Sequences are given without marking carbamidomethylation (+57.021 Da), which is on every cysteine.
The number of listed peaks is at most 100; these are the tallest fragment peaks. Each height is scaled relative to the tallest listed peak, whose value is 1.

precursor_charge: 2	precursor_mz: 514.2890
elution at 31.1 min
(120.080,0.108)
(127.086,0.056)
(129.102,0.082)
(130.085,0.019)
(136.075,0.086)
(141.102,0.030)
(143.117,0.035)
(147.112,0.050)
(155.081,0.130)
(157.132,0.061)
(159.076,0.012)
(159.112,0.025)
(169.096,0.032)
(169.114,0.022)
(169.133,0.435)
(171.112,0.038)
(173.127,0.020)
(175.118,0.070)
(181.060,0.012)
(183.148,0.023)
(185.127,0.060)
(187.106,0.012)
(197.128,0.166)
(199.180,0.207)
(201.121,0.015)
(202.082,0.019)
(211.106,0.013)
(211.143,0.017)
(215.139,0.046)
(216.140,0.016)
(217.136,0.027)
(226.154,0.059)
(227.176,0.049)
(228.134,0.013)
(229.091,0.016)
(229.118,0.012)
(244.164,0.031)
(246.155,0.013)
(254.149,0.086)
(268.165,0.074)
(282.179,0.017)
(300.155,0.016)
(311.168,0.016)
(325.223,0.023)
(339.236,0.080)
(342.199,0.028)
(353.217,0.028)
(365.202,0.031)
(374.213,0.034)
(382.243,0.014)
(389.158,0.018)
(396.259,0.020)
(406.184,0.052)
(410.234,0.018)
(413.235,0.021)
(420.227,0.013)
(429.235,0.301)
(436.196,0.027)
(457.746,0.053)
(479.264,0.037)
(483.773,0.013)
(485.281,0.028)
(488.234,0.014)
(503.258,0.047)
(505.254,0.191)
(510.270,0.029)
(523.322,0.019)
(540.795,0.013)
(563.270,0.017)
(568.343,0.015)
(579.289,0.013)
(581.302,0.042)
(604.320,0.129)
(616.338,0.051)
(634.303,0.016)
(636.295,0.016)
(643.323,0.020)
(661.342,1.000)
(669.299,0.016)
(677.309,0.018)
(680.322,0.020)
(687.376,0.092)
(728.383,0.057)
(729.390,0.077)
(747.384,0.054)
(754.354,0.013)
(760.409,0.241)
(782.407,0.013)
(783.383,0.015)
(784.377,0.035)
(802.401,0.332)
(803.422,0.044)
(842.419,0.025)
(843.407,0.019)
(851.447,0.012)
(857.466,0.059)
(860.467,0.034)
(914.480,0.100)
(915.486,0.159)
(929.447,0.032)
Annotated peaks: y1 = 175.118, y2 = 246.155, y3 = 406.184, y4 = 505.254, y5 = 604.320, y6 = 661.342, y7 = 760.409, y8 = 857.466, y8++ = 429.235, y9 = 914.480, y9++ = 457.746, b2 = 171.112, b3 = 268.165, b6 = 523.322, y3-NH3 = 389.158, a2 = 143.117, GPV internal = 254.149, GPVG internal = 311.168, PVGV internal = 353.217
Proposed sequence: LGPVGVVCAR
Estimated confidence: 99%
Competing matches: none close
Mods: only the fixed ones; Calculated monoisotopic mass: 1026.5644 Da; Mass error: -1.0 ppm; Cleavages seen: 9 of 9; Protein match: Dimethylglycine dehydrogenase, mitochondrial (CELE_Y37E3.17, A0A486WWC6); Position in protein: 641-650; Protein's organism: Caenorhabditis elegans; Order not fixed by the main ion series: none

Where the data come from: organism=Caenorhabditis elegans. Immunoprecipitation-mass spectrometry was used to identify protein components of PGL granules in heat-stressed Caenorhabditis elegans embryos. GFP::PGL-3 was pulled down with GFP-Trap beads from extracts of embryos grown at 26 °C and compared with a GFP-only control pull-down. The protease here was trypsin. Spectra were acquired by HCD fragmentation; the instrument was Orbitrap Exploris 480.